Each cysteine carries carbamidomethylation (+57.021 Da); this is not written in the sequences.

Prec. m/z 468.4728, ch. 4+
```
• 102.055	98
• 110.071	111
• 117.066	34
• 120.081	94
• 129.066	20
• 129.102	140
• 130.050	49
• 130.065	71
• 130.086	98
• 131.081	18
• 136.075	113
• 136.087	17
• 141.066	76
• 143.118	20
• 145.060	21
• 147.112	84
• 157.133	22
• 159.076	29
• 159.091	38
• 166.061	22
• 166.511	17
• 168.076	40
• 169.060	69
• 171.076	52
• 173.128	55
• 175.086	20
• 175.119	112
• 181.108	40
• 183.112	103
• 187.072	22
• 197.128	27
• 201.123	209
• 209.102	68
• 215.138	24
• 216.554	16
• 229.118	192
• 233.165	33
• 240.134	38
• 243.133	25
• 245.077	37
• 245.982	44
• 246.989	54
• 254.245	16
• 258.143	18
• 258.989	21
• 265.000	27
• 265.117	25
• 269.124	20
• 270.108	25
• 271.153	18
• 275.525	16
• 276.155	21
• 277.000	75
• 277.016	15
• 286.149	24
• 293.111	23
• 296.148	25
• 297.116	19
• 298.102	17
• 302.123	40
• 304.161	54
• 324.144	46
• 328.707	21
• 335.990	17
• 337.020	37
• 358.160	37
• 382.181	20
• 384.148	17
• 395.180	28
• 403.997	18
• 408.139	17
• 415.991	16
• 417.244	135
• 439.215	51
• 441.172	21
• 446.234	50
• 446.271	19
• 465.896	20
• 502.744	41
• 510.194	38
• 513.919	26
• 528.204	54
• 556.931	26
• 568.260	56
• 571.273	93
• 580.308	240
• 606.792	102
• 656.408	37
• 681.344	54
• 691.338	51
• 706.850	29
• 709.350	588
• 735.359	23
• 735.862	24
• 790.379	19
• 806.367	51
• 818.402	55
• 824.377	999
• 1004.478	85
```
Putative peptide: QGESGSIAHWHLEYEK
Reliability: 98%
Could also be: -
Mods: none
Elemental formula: C83H119N23O27
Calculated mass: 1869.8646 Da
Mass error: -1.3 ppm
Matched intensity: 26%
Backbone bonds with an ion: 11 of 15
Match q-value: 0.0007
From protein: MLP-like protein 43 (MLP43, Q9SSK5)
Precursor neutral mass: 1869.862 Da
Residues whose order the peaks leave open: Q1-S4, S6-I7
Peak identities: 129.102 -> y1-H2O+, 136.075 -> immonium Y, 110.071 -> immonium H, 606.792 -> y9++, 102.055 -> immonium E, 130.086 -> y1-NH3+, 571.273 -> y8++, 1004.478 -> y7+, 147.112 -> y1+, 169.060 -> b2-NH3+, 568.260 -> y4+, 818.402 -> y6+, 528.204 -> b6-H2O+, 681.344 -> y5+, 439.215 -> y3+, 502.744 -> y7++, 168.076 -> b2-H2O+, 159.091 -> immonium W, 706.850 -> y11++, 395.180 -> int AHW, 735.862 -> y12++ isotope, 735.359 -> y12++, 441.172 -> b5-H2O+, 276.155 -> y2+, 297.116 -> b3-H2O+, 258.143 -> y2-H2O+, 384.148 -> b4-H2O+, 298.102 -> b3-NH3+

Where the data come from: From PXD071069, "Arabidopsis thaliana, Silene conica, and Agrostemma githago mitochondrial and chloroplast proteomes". The sample was digested using trypsin. Setup: Q Exactive HF, HCD.